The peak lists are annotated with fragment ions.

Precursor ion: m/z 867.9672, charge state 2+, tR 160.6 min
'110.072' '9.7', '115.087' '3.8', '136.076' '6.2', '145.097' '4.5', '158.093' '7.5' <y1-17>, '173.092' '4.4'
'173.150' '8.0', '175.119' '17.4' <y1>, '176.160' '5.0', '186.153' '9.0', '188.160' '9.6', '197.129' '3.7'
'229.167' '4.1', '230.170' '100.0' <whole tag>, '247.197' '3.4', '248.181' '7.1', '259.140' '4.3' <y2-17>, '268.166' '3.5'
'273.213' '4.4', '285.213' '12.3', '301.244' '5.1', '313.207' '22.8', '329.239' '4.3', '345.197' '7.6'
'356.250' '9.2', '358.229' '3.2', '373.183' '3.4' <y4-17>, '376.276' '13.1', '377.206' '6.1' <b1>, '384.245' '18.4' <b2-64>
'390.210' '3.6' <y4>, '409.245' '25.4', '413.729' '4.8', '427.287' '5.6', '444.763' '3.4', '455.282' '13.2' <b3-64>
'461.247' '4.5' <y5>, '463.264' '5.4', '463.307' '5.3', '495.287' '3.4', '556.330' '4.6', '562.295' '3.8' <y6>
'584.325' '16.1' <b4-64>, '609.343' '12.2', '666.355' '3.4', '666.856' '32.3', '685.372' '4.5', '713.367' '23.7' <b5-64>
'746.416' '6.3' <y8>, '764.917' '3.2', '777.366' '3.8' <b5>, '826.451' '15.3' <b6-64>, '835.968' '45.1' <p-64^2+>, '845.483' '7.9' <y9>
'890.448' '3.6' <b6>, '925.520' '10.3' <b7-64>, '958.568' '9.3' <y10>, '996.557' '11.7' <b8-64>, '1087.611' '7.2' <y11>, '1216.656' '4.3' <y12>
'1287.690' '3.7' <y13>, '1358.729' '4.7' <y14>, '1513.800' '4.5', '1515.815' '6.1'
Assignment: [TMT6plex]-M[Oxidation]AAEEIVALTAGGTR
ID confidence: high
Modifications: a TMT 6/10/11-plex tag on the N-terminus and oxidation on M1
Chemical formula: C70[13C]4H128N19[15N]O25S
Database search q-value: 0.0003
From protein: Geranylgeranyl diphosphate reductase, chloroplastic (EMIHUDRAFT_432259, R1C779)
Species: Emiliania huxleyi
Stretches of unproven order: A8-L9, G12-T14

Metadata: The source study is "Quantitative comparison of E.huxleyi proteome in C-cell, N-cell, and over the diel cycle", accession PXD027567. The sample was taken from Emiliania huxleyi. Enzymatic digestion was performed using trypsin. The peptide ions were fragmented by HCD; the mass spectrometer was Q Exactive HF.